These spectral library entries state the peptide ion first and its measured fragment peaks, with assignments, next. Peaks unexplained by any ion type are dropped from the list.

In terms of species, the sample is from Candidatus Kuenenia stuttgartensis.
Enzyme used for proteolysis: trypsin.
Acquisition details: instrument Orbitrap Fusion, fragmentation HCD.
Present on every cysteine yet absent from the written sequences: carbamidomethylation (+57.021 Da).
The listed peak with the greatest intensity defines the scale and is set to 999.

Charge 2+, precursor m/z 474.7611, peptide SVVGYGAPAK
129.103	59	y1-H2O+
130.087	19	y1-NH3+
136.076	69	imm. Y
147.114	82	y1+
157.098	34	internal-VG
159.114	999	a2+
169.098	42	b2-H2O+
187.109	445	b2+
200.141	12	y2-H2O+
218.151	50	y2+
221.093	20	internal-GY
226.120	20	internal-GAP
268.167	16	b3-H2O+
278.115	56	internal-GYG
286.178	24	b3+
297.157	12	internal-GAPA
297.194	57	y3-H2O+
303.668	17	y6++
315.204	724	y3+
325.188	11	b4-H2O+
343.199	14	b4+
349.152	47	internal-GYGA
386.242	64	y4+
389.184	13	internal-YGAP
443.263	179	y5+
545.275	11	b6-H2O+
606.328	166	y6+
616.312	17	b7-H2O+
663.350	597	y7+
762.419	500	y8+
Reliability: very high

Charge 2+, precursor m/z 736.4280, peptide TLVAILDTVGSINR
171.114	52	internal-VA
175.120	55	y1+
187.145	386	a2+
215.140	572	b2+
284.198	67	internal-LVA
289.163	51	y2+
314.209	331	b3+
330.168	64	internal-LDT
357.216	47	internal-VGSI
367.236	120	b4-H2O+
385.246	371	b4+
470.336	59	a5+
480.320	92	b5-H2O+
489.280	114	y4+
498.331	99	b5+
546.302	375	y5+
645.371	152	y6+
746.419	378	y7+
861.447	678	y8+
956.523	67	y9-H2O+
974.531	999	y9+
1087.615	404	y10+
1158.653	560	y11+
1257.722	197	y12+
Reliability: very high

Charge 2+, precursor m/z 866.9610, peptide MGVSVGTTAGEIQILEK
129.103	70	y1-H2O+
147.114	90	y1+
159.114	123	internal-VS-CO
187.109	93	internal-VS
189.070	383	b2+
226.120	73	internal-GVS-H2O
244.130	126	internal-GVS
258.146	96	y2-H2O+
260.144	79	a3+
276.157	98	y2+
288.139	262	b3+
357.161	744	b4-H2O+
375.172	256	b4+
389.241	224	y3+
456.230	136	b5-H2O+
502.326	188	y4+
630.385	176	y5+
743.470	171	y6+
929.535	444	y8+
1000.572	368	y9+
1101.620	370	y10+
1202.668	246	y11+
1241.678	146	y12-H2O+
1259.690	999	y12+
1358.759	160	y13+
1359.762	183	y13+ isotope
1445.792	149	y14+
Reliability: very high

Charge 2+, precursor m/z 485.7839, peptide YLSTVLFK
120.082	68	imm. F
129.103	64	y1-H2O+
130.087	25	y1-NH3+
136.077	999	imm. Y
147.114	71	y1+
171.077	10	internal-ST-H2O
173.129	13	internal-LS-CO
189.088	15	internal-ST
201.125	22	internal-LS
213.161	16	internal-VL
233.166	15	internal-LF-CO
249.161	647	a2+
261.161	15	internal-LF
270.146	168	internal-STV-H2O
276.172	29	y2-H2O+
277.156	83	b2+
288.157	146	internal-STV
294.183	230	y2+
314.209	16	internal-TVL
360.230	10	internal-VLF
401.242	137	internal-LSTV
407.267	147	y3+
506.336	53	y4+
607.385	53	y5+
676.407	25	y6-H2O+
694.417	623	y6+
789.492	29	y7-H2O+
807.502	162	y7+
Reliability: very high